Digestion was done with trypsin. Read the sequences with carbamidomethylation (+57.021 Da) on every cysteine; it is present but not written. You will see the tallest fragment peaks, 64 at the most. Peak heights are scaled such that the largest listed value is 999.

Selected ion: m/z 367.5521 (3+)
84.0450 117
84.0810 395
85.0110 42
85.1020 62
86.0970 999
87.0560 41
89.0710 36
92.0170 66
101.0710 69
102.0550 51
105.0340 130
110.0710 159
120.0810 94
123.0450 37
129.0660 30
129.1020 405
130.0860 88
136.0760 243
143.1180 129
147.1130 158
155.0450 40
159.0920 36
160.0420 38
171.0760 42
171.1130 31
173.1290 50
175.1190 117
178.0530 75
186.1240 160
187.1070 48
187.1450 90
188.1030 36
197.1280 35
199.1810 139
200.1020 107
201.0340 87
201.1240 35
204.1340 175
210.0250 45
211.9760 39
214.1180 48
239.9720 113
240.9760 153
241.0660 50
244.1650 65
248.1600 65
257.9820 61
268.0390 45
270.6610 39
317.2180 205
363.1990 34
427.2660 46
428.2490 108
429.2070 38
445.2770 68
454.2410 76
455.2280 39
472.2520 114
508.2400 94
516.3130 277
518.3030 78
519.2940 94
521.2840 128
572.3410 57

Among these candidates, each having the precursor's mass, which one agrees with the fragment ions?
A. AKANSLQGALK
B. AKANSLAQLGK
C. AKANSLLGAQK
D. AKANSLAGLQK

Answer: B
A count of matched b and y ions gives 3 for A, 6 for B, 3 for C and 4 for D.

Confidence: secure, 99%
Peaks accounted for: {"147.1130": "y1", "204.1340": "y2", "317.2180": "y3", "445.2770": "y4", "516.3130": "y5", "472.2520": "b5", "129.1020": "y1-H2O", "130.0860": "y1-NH3", "186.1240": "y2-H2O", "187.1070": "y2-NH3", "427.2660": "y4-H2O", "428.2490": "y4-NH3", "454.2410": "b5-H2O", "455.2280": "b5-NH3", "84.0450": "imm(Q-NH3)", "84.0810": "imm(K-NH3)", "86.0970": "imm(L/I)", "87.0560": "imm(N)", "101.0710": "imm(Q)"}